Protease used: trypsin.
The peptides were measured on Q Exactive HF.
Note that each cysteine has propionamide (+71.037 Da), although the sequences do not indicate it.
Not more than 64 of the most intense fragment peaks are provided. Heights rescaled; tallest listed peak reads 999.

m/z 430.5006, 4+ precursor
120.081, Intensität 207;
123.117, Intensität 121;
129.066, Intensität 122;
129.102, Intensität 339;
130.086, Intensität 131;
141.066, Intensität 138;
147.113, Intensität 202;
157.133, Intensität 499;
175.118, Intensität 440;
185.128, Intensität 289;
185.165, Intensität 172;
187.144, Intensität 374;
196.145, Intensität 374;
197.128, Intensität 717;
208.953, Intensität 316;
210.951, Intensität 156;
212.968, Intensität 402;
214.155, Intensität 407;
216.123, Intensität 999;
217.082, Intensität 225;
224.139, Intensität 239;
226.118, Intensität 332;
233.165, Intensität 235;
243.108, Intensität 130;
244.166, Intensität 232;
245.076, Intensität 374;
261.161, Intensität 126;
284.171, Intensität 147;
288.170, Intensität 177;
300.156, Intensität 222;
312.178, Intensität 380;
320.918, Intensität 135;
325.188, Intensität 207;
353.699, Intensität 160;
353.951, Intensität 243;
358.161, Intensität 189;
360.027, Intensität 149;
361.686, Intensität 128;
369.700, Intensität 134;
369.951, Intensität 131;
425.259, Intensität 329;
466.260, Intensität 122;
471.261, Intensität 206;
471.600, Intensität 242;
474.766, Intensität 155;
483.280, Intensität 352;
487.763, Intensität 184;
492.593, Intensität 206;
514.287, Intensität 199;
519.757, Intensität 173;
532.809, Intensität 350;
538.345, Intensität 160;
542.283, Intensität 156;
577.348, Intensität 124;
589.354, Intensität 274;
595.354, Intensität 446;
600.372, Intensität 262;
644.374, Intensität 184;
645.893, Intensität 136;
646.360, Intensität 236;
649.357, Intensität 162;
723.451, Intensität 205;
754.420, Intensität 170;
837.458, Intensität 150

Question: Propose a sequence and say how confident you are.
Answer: ALDEILVNQKPTLHK [0.99]

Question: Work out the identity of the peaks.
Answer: 147.113 -> y1 | 284.171 -> y2 | 595.354 -> y5 | 723.451 -> y6 | 483.280 -> y8^2+ | 532.809 -> y9^2+ | 589.354 -> y10^2+ | 645.893 -> y11^2+ | 185.128 -> b2 | 300.156 -> b3 | 542.283 -> b5 | 754.420 -> b7 | 129.102 -> y1-18 | 130.086 -> y1-17 | 577.348 -> y5-18 | 474.766 -> y8-17^2+ | 157.133 -> a2 | 514.287 -> a5 | 358.161 -> int LDE

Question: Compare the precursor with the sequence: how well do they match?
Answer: Error in ppm: +0.4 (calculated m/z 430.5004).